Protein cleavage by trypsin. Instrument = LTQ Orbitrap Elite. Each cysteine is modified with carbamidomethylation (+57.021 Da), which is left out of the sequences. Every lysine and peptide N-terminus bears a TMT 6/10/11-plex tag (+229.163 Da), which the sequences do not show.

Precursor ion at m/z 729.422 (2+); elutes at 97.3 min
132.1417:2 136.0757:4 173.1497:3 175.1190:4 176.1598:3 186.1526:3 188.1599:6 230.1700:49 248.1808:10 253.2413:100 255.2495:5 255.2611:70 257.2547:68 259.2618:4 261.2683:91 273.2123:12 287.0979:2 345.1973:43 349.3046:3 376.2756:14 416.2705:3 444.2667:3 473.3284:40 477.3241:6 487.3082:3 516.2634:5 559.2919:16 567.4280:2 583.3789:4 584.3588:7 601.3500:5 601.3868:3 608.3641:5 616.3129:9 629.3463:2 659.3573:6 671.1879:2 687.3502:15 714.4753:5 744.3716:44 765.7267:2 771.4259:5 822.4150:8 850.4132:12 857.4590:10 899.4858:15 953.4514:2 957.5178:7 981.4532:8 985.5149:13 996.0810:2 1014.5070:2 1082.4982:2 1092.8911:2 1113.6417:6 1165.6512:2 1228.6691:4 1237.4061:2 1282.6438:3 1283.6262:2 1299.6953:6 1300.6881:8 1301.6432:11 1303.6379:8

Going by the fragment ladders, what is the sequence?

Converting the precursor at m/z 729.422 (2+) to neutral mass gives 1456.829 Da.

Stepping through the y ions from the C-terminus, beginning from water plus a proton (19.018):
y1 376.2756: +357.2578 = K(+229.16)
y2 473.3284: +97.0528 = P
y3 601.3868: +128.0584 = Q
y4 714.4753: +113.0885 = L/I
y 1113.6417: +399.1664 = a stretch that the mass alone does not identify
The last y ion falls 344.20 short of MH+, which corresponds to perhaps D, after taking off the terminal +229.16

b ladder, read from the N-terminal end, beginning with a proton (1.007):
b1 345.1973: +344.1900 = perhaps D, after taking off the terminal +229.16
b3 516.2634: +171.0661 = a mass that would fit G + N
b4 629.3463: +113.0829 = L/I
b5 744.3716: +115.0253 = D
b6 857.4590: +113.0874 = L/I
b7 985.5149: +128.0559 = Q
From the final b ion to the full peptide (MH+, water subtracted): 454.31 = a mass that would fit K(+229.16) + P

Sequence with mass gaps: (344.1900 Da)(171.0661 Da)LDLQPK. Read L as L or I.

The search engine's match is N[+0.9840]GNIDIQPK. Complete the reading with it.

344.1900 = [+229.1629]-N[+0.9840] (calculated 344.190)
171.0661 = GN (calculated 171.064)
Total: 1456.829 Da calculated, 1456.829 Da from the precursor.

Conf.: near certain
Fragment matches:
mz,ion
230.1700,intact tag
744.3716,b_5
345.1973,b_1
473.3284,y_2
376.2756,y_1
985.5149,b_7
857.4590,b_6
957.5178,a_7
584.3588,y_3-NH3
1113.6417,y_8
714.4753,y_4
516.2634,b_3
601.3500,a_4
583.3789,y_3-H2O
601.3868,y_3
629.3463,b_4